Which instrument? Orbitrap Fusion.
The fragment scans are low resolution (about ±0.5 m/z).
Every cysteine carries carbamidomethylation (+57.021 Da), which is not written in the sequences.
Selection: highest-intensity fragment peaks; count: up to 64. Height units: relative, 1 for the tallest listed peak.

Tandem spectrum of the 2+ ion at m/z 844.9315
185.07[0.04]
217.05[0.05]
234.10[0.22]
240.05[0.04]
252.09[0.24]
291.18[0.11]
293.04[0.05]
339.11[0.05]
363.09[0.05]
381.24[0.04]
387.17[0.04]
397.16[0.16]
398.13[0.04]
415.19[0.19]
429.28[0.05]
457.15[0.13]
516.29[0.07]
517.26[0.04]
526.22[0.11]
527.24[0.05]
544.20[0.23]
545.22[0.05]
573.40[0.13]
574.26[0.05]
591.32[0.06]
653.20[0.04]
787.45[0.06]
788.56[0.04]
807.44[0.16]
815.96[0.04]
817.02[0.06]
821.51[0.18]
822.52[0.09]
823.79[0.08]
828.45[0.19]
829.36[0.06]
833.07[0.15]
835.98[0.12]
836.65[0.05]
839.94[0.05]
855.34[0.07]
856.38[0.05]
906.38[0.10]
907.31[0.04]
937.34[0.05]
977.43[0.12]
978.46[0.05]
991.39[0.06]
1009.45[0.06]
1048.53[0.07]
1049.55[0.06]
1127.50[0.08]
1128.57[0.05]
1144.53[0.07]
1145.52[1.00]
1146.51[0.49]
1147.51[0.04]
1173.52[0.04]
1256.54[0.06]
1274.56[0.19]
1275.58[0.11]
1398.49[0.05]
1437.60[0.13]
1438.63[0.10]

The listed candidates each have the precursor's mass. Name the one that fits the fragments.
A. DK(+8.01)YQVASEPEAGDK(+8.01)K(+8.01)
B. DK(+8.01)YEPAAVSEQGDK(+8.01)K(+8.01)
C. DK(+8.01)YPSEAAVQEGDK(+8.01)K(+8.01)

Answer: B
In terms of matched b and y ions, the counts are 9 for A, 15 for B and 7 for C.

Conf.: firm, 99%
Explained peaks: b2-H2O 234.10 | b2 252.09 | y2 291.18 | a3 387.17 | b3-H2O 397.16 | b3 415.19 | b4-H2O 526.22 | b4 544.20 | b4 13C 545.22 | y11++ 573.40 | y5 591.32 | y14++ 787.45 | y7 807.44 | precursor-H2O++ 835.98 | y8 906.38 | y8 13C 907.31 | y9 977.43 | y9 13C 978.46 | y10 1048.53 | y10 13C 1049.55 | y11-H2O 1127.50 | y11 1145.52 | y11 13C 1146.51 | y12-H2O 1256.54 | y12 1274.56 | y12 13C 1275.58 | b13 1398.49 | y13 1437.60 | y13 13C 1438.63